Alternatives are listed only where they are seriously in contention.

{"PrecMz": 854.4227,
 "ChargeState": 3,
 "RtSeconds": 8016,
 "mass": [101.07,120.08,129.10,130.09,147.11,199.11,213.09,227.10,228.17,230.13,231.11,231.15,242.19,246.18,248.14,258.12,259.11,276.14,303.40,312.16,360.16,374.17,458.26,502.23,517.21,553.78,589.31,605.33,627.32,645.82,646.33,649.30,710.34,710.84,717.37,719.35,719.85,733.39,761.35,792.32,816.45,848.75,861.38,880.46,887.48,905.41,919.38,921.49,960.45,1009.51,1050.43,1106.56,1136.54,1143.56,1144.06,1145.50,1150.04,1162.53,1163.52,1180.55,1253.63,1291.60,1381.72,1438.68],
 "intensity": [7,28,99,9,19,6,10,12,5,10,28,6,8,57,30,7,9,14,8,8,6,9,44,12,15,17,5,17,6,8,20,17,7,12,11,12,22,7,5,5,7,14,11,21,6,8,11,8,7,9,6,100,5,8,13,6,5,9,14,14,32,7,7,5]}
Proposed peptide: QFGSDGKTDMLKFPEFQFPDVK
Match probability: 0.99
PTMs: none; Chemical formula: C118H173N27O35S; Calculated mass: 2560.2308 Da; Explained intensity: 80%; Bond coverage: 11 of 21; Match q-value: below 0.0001; From protein: ATP synthase-coupling factor 6, mitochondrial (ATPsynCF6, Q24407); Residues: 76-97; Neutral mass: 2560.246 Da
Annotated peaks: {"1106.56": "y9", "129.10": "y1-18", "246.18": "y2", "458.26": "y4", "1253.63": "y10", "248.14": "a2", "120.08": "imm F", "719.85": "b13-17^2", "880.46": "y7", "147.11": "y1", "553.78": "y9^2", "649.30": "PEFQF internal", "605.33": "y5", "517.21": "b5-18", "1163.52": "b11-17", "276.14": "b2", "848.75": "p-17^3", "1144.06": "y20^2 M+1", "227.10": "PE internal", "719.35": "b13-18^2", "502.23": "PEFQ internal", "919.38": "b9-17", "213.09": "PD internal", "259.11": "b2-17", "374.17": "FPE internal", "130.09": "y1-17", "1162.53": "b11-18", "1009.51": "y8", "645.82": "b12-18^2", "242.19": "LK internal", "1143.56": "y20^2", "312.16": "PDV internal", "258.12": "b2-18", "1291.60": "b12-17", "1381.72": "y11", "733.39": "y6", "101.07": "a1", "360.16": "FPD internal", "199.11": "PE-28 internal", "1050.43": "b10-17", "627.32": "y10^2", "1438.68": "b13-17", "1150.04": "b20-17^2", "228.17": "y2-18"}

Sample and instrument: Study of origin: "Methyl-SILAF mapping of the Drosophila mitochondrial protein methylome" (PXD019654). Biological source: Drosophila melanogaster. The study maps mitochondrial protein methylation in Drosophila larvae using stable isotope labelling of amino acids in flies (methyl-SILAF) on holidic food. These runs appear to test whether folate species contribute methyl groups to proteins: larvae were fed heavy-labelled serine and total lysates were compared with a background run. The proteins underwent trypsin digestion. Fragmentation by HCD.